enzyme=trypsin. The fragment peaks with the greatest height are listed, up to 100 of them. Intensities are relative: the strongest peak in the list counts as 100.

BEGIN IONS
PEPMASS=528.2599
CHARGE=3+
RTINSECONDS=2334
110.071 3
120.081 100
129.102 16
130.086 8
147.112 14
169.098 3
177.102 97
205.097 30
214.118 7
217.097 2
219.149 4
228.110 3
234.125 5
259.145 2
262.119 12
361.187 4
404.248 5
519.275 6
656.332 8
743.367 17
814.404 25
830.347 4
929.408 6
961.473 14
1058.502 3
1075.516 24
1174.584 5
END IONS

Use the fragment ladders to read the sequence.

The neutral mass of the precursor (m/z 528.2599, 3+) is 1581.758 Da.

y series from the C-terminal end, starting value H2O + H+ (19.018):
y1 147.112: +128.094 = K
y? 404.248: +257.136 = a gap that may be A + W, or E + K, or R + T (this step gives no order)
y? 519.275: +115.027 = D
y? 656.332: +137.057 = H
y? 743.367: +87.035 = S
y? 814.404: +71.037 = A
y? 961.473: +147.069 = F
y? 1075.516: +114.043 = N
y? 1174.584: +99.068 = V
Difference between MH+ and the last y ion: 408.18 = a gap of unknown composition

b ladder, read from the N-terminal end, beginning with a proton (1.007):
b2 205.097: +204.090 = a gap that may be F + G (this step gives no order)
b3 262.119: +57.022 = G

Between the cleavages of b 262.119 and y 1174.584, by the precursor mass: 147.07 = F

Together the steps give [204.090 Da]GFVNFASHD[257.136 Da]K, with each open stretch written as its mass.

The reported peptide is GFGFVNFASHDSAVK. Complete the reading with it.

- GF: calculated 204.090, observed 204.090
- SAV: calculated 257.138, observed 257.136
Its calculated mass is 1581.758 Da, and the precursor gives 1581.758.

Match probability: 99%
Annotated peaks:
mz,ion
147.112,y1
404.248,y4
519.275,y5
656.332,y6
743.367,y7
814.404,y8
961.473,y9
1075.516,y10
1174.584,y11
205.097,b2
262.119,b3
129.102,y1-H2O
130.086,y1-NH3
1058.502,y10-NH3
177.102,a2
234.125,a3
214.118,internal VN
361.187,internal FVN
110.071,immonium H
120.081,immonium F